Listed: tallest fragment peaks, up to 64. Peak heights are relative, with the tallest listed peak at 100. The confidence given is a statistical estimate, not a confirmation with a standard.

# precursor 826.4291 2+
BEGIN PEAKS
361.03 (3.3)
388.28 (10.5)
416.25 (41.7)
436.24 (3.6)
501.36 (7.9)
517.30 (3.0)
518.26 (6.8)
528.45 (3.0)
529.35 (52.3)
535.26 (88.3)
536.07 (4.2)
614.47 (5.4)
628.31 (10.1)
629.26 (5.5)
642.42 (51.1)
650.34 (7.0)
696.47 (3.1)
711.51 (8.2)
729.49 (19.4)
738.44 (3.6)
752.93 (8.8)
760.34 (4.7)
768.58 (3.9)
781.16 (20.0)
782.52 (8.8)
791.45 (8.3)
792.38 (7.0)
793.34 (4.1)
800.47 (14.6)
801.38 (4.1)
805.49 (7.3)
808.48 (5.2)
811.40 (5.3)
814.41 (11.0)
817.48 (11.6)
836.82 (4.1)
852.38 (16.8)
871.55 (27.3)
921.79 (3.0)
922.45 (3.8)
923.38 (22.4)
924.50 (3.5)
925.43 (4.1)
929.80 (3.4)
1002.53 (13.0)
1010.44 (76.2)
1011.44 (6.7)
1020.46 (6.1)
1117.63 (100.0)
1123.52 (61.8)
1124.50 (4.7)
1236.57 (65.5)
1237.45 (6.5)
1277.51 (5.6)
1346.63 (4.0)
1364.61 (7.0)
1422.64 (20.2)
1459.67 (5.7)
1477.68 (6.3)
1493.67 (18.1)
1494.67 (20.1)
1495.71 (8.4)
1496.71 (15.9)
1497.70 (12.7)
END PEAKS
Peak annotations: 535.26 [y4], 650.34 [y5], 781.16 [y6], 852.38 [y7], 923.38 [y8], 1010.44 [y9], 1123.52 [y10], 1236.57 [y11], 416.25 [b1], 529.35 [b2], 642.42 [b3], 729.49 [b4], 800.47 [b5], 871.55 [b6], 1002.53 [b7], 1117.63 [b8], 1277.51 [b9], 1364.61 [b10], 1477.68 [b11], 517.30 [y4-H2O], 518.26 [y4-NH3], 711.51 [b4-H2O], 782.52 [b5-H2O], 1346.63 [b10-H2O], 1459.67 [b11-H2O], 388.28 [a1], 501.36 [a2], 614.47 [a3], 817.48 [precursor-H2O^2+], 536.07 [y4 M+1], 801.38 [b5 M+1], 924.50 [y8 M+1], 1011.44 [y9 M+1], 1124.50 [y10 M+1], 1237.45 [y11 M+1]
Rank 1: (tmt)-WLISAAMDC(cam)SIR [0.99]
Calculated monoisotopic mass: 1650.8425 Da
Precursor mass error: +0.7 ppm
Share of listed intensity explained: 79%
Bond coverage: 11 of 11
From protein: WD repeat-containing protein 36 (WDR36, Q8NI36)
Protein positions: 580-591
Taxon: Homo sapiens
Order not fixed by the main ion series: none

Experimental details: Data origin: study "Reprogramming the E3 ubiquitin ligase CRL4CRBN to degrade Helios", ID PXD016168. Organism: Homo sapiens. The sample: run type: fraction series; strain: Jurkat; material: cells; health: T-cell acute lymphoblastic leukemia cell line; time: 4 hours; tmt channels: vehicle (DMSO) x3, ALV1 1 µM, ALV2 1 µM; fraction: 2. The peptides result from digestion with trypsin. Instrument used: Orbitrap Fusion Lumos. Fragmentation used: CID. Expect fragment mass errors of up to 0.5 m/z.